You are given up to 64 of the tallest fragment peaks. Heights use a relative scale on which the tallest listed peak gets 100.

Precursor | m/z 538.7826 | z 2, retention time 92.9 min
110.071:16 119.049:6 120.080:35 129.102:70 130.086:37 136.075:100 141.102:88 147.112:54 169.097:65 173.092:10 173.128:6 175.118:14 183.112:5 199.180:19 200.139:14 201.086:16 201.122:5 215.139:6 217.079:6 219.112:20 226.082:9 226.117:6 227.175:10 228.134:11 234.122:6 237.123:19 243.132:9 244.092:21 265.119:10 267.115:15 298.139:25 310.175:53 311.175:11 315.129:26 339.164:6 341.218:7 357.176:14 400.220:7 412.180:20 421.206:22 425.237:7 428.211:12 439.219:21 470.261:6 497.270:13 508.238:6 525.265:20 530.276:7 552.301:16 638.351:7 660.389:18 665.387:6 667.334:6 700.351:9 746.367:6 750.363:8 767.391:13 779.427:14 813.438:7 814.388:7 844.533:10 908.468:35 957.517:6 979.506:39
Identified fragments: 147.112 is y1 +K; 310.175 is y2 +Y; 439.219 is y3 +E; 552.301 is y4 +I; 665.387 is y5 +L; 779.427 is y6 +N; 908.468 is y7 +E; 979.506 is y8 +A; 169.097 is b2 +PA; 298.139 is b3 +E; 412.180 is b4 +N; 525.265 is b5 +L; 638.351 is b6 +I; 767.391 is b7 +E; 129.102 is y1-H2O; 130.086 is y1-NH3; 421.206 is y3-H2O; 508.238 is b5-NH3; 750.363 is b7-NH3; 141.102 is a2; 497.270 is a5; 173.092 is int AE-CO; 199.180 is int LI-CO; 200.139 is int NL-CO; 201.086 is int AE; 215.139 is int IE-CO; 226.082 is int EN-H2O; 227.175 is int LI; 228.134 is int NL; 243.132 is int IE; 244.092 is int EN; 315.129 is int AEN; 339.164 is int ENL-H2O; 341.218 is int NLI; 357.176 is int ENL; 428.211 is int AENL; 470.261 is int ENLI; 136.075 is imm Y
Best hit: PAENLIEYK (high, 99%)
Modifications: none
Formula: C49H77N11O16
Calculated monoisotopic mass: 1075.5550 Da
Precursor mass error: -4.0 ppm
Backbone bonds with an ion: 8 of 8
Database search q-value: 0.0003
From protein: PHD finger protein 10 (PHF10, Q8WUB8)
Observed mass: 1075.551 Da
Termini: one end was not made by the enzyme
Order taken from the database: none

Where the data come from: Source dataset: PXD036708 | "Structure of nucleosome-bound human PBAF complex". The biological source of the sample is Homo sapiens. Enzymatic digestion was performed using trypsin. The spectra come from Q Exactive, and fragmentation was by HCD.